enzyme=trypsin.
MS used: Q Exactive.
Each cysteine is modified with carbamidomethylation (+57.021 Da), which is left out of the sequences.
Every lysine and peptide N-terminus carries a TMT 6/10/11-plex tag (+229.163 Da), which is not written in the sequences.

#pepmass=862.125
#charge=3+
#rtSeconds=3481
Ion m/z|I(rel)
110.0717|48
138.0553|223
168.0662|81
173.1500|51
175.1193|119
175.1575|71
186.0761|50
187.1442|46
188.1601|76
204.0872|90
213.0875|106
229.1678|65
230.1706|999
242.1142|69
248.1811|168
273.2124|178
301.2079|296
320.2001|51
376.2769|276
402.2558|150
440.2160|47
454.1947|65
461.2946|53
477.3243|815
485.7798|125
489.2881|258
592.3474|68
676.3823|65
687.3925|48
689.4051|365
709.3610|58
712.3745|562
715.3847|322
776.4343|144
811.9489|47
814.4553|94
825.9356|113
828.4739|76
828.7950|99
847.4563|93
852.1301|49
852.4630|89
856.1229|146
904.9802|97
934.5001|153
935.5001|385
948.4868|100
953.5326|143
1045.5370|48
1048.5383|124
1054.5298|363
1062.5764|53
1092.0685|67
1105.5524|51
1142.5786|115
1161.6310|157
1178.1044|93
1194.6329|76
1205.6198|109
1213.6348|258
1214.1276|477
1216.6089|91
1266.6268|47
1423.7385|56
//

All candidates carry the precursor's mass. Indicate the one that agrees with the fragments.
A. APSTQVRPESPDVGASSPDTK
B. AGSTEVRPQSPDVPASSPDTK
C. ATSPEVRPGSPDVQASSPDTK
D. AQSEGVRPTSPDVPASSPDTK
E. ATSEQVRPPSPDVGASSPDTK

C fits best. b and y ions matched in the spectrum: 13 for A, 13 for B, 24 for C, 13 for D and 17 for E.

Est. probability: 0.99
Fragment annotation:
- 213.0875: internal PD
- 230.1706: tag ion
- 242.1142: internal PGS
- 273.2124: a1
- 301.2079: b1
- 376.2769: y1
- 402.2558: b2
- 440.2160: internal PDVQ
- 454.1947: internal PGSPD
- 461.2946: a3
- 477.3243: y2
- 485.7798: b7^2+
- 489.2881: b3
- 592.3474: y3
- 687.3925: a5
- 689.4051: y4
- 712.3745: b12^2+
- 715.3847: b5
- 776.4343: y5
- 814.4553: b6
- 825.9356: b14^2+
- 856.1229: precursor-H2O^3+
- 904.9802: b16^2+
- 934.5001: y7
- 935.5001: y16^2+
- 948.4868: b17^2+
- 953.5326: b7-NH3
- 1045.5370: y8-NH3
- 1048.5383: y18^2+
- 1054.5298: b19^2+
- 1062.5764: y8
- 1092.0685: y19^2+
- 1142.5786: y20^2+
- 1161.6310: y9
- 1194.6329: b10-NH3
- 1423.7385: b12